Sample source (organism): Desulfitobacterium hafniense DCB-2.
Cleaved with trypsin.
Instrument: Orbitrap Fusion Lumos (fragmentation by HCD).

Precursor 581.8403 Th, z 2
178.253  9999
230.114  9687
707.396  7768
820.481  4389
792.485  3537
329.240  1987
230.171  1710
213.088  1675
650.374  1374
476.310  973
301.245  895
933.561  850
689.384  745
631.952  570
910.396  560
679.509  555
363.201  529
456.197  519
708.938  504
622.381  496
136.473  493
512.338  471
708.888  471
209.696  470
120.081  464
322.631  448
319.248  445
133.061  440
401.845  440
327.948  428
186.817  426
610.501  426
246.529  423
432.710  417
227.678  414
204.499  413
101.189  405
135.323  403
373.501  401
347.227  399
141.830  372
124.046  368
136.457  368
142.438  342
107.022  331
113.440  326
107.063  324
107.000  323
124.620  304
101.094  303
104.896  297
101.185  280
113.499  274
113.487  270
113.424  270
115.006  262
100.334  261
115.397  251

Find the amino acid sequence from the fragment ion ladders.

A precursor at m/z 581.8403 with charge 2+ means a neutral mass of 1161.666 Da.

The b-ion series, read from the N-terminus, with a start of 1.007 (one proton):
b1 329.240: +328.233 = V with the terminal +229.16
b2 476.310: +147.070 = F
b4 650.374: +174.064 = maybe S + S
b5 707.396: +57.022 = G
b6 820.481: +113.085 = L/I
b7 933.561: +113.080 = L/I
From the end of the b ladder to the whole peptide (MH+, less water): 211.10 = possibly N + P

So far the sequence reads [TMT6plex]-VF[gap 174.064]GLL[gap 211.10], with masses in place of the unread parts. L is written for L/I.

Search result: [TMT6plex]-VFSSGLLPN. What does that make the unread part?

SS weighs 174.064, for the gap of 174.064.
PN weighs 211.096, for the gap of 211.10.
Calculated mass 1161.660 Da; observed 1161.666 Da.

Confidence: very strong
Assignments: {"y1": 133.061, "y2": 230.114, "b1": 329.240, "b2": 476.310, "b4": 650.374, "b5": 707.396, "b6": 820.481, "b7": 933.561, "y2-NH3": 213.088, "b5-H2O": 689.384, "a1": 301.245, "a4": 622.381, "a6": 792.485, "imm F": 120.081, "cleaved tag": 230.171}